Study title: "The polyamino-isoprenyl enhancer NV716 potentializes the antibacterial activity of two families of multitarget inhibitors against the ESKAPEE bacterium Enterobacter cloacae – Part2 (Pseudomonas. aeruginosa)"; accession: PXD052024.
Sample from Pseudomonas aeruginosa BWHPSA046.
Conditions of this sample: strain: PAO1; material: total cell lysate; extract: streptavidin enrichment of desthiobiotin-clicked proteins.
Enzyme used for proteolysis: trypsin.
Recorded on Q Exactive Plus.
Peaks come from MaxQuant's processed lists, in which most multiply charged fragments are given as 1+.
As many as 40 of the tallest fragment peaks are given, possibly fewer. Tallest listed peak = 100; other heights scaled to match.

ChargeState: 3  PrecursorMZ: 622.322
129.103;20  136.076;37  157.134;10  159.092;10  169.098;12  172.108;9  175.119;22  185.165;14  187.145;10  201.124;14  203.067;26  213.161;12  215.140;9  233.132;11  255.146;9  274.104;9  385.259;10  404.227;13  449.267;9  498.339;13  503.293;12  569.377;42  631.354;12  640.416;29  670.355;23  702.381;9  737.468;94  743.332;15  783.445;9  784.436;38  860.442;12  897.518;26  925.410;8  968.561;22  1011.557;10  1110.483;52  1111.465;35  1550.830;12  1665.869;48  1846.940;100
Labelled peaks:
737.47 → y7
1110.48 → b11-H2O
1665.87 → y16
569.38 → y5
1111.47 → b11-NH3
640.42 → y6
175.12 → y1
498.34 → y4
1550.83 → y15
860.44 → y17-NH3++
169.10 → PA internal
385.26 → y3
172.11 → a2
255.15 → y2-NH3
925.41 → b9-NH3
Interpretation: QADALDRGDADPAALLPR (confidence 0.90)
Calculated mass: 1863.9439 Da; Explained intensity: 46%